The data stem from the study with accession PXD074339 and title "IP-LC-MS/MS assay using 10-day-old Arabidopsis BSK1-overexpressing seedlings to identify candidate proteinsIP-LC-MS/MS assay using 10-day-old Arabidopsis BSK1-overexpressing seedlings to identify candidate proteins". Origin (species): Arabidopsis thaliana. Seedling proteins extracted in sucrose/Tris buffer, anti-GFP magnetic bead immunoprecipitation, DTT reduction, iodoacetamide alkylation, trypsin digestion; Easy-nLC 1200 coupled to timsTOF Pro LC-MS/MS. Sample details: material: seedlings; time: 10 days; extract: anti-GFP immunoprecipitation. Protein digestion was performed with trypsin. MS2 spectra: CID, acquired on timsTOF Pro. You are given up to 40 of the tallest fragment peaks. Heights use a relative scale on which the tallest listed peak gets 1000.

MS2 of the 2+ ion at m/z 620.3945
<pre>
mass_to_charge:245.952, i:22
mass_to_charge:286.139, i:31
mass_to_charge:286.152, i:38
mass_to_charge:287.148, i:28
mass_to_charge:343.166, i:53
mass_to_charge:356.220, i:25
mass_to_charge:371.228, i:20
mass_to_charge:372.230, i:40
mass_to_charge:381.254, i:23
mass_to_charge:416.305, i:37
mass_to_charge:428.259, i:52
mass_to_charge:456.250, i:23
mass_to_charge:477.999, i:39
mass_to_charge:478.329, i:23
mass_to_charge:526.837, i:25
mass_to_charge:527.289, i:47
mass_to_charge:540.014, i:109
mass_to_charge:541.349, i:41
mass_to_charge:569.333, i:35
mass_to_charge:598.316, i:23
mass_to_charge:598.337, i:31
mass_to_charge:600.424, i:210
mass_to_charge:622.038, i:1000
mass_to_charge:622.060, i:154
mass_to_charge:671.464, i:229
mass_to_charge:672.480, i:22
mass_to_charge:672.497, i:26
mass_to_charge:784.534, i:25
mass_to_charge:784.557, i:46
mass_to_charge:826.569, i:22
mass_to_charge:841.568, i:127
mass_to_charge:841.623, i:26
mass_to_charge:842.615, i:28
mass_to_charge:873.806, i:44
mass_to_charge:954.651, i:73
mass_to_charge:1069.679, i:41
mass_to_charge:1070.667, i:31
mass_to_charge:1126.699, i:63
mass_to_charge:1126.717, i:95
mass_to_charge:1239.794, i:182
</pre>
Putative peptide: IGDLGLAAILRK (0.99)
Error: +2.7 ppm
Intensity explained: 36%
Bond coverage: 8 of 11
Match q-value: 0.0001
Matched peaks: 671.464 = y6 | 600.424 = y5 | 1239.794 = precursor | 841.568 = y8 | 954.651 = y9 | 1126.699 = y11 | 343.166 = internal GDLG | 1069.679 = y10 | 416.305 = y3 | 569.333 = b6 | 286.139 = b3 | 526.837 = y10-NH3 2+ | 784.534 = y7 | 456.250 = b5